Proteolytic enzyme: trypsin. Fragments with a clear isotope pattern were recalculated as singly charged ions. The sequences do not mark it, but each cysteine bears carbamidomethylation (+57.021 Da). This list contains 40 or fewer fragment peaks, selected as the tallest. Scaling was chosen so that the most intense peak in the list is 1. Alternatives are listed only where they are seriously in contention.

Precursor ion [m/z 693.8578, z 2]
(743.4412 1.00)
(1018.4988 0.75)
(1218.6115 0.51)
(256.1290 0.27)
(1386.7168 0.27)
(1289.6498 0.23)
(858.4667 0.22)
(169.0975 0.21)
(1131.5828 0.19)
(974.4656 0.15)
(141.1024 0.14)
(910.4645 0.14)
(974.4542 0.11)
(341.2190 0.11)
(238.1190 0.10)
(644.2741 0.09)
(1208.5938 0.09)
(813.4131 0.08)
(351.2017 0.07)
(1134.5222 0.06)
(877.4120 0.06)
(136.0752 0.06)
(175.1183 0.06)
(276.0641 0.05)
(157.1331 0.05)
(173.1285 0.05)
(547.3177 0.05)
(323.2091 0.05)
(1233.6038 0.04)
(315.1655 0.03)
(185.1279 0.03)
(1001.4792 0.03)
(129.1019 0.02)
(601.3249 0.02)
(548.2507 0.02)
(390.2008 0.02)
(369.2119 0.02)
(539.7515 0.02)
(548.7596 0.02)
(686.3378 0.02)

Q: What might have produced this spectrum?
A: PASICDPVTSALR (confident, 99%)

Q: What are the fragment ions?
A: y7+ (743.4412) | y9+ (1018.4988) | y11+ (1218.6115) | b3+ (256.1290) | y12+ (1289.6498) | y8+ (858.4667) | b2+ (169.0975) | y10+ (1131.5828) | a2+ (141.1024) | a4+ (341.2190) | b3-H2O+ (238.1190) | b6+ (644.2741) | b4-H2O+ (351.2017) | y1+ (175.1183) | int CD (276.0641) | int AL-CO (157.1331) | y5+ (547.3177) | int AL (185.1279) | y9-NH3+ (1001.4792) | b4+ (369.2119)

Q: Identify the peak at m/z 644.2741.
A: The identity of the m/z 644.2741 peak is b6+: the first 6 residues (PASICD), charge 1+.